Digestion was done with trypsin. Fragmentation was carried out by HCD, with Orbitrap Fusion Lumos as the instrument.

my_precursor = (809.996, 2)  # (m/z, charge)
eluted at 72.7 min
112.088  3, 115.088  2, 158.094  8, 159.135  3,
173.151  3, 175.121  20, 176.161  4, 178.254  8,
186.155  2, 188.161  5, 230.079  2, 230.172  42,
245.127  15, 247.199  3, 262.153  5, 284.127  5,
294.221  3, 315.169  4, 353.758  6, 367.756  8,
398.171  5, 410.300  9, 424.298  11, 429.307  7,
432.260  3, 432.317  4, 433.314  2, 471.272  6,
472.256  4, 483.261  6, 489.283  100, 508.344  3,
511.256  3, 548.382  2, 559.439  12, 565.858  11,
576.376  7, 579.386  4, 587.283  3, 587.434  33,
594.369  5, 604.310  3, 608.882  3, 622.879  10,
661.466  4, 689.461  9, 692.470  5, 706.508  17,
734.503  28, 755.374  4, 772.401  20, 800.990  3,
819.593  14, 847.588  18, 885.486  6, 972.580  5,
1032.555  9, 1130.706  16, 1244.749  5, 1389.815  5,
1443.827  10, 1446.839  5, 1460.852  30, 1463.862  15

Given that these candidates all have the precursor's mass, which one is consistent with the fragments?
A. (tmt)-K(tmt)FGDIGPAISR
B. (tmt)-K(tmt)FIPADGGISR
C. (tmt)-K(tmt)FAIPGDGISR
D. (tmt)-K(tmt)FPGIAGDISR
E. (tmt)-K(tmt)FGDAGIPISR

B
b and y ion matches: 8 for A, 17 for B, 12 for C, 8 for D and 8 for E.

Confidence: confident, 99%
Peaks accounted for:
y1	175.121
y2	262.153
y4	432.260
y5	489.283
y6	604.310
y8	772.401
y9	885.486
y10	1032.555
b1	587.434
b2	734.503
b3	847.588
b5^2	508.344
b6	1130.706
b6^2	565.858
b7^2	594.369
b8	1244.749
b8^2	622.879
y1-17	158.094
y2-17	245.127
y5-18	471.272
y5-17	472.256
y6-17	587.283
y8-17	755.374
a1	559.439
a2	706.508
a3	819.593
parent-18^2	800.990
DGG internal	230.079
PAD internal	284.127
GGIS internal	315.169
PADGG internal	398.171
PADGGI internal	511.256
R-17 immonium	112.088
intact tag	230.172